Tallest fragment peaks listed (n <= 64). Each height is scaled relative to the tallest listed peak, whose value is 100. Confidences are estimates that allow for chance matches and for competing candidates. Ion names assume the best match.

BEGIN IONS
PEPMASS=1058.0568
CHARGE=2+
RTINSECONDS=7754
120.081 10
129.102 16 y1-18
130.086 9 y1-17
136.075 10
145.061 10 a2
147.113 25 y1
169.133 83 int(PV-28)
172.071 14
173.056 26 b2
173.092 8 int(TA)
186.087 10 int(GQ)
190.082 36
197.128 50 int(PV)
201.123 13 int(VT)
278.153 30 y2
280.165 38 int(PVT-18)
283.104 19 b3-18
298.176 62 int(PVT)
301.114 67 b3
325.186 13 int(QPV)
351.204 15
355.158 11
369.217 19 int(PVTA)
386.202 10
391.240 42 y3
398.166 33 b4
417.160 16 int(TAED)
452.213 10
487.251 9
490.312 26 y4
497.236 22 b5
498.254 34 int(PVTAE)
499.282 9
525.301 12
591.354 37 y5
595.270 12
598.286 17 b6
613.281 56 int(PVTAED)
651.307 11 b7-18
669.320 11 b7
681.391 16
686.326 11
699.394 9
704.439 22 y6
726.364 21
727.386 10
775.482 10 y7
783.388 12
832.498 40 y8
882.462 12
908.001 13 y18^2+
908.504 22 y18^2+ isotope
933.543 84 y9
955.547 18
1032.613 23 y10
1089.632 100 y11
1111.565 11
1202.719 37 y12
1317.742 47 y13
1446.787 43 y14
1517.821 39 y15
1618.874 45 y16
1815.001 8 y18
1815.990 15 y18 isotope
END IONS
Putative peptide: DGQPVTAEDLGVTGALTVLMK, probability 0.99
Calculated monoisotopic mass: 2114.0929 Da
Mass error: +2.9 ppm
Matched intensity: 83%
Cleavages seen: 19 of 20
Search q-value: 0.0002

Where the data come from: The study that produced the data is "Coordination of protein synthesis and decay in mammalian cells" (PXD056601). The biological source of the sample is Mus musculus. Proteins were cut into peptides with trypsin. Fragmentation by HCD; spectra measured on Orbitrap Exploris 480.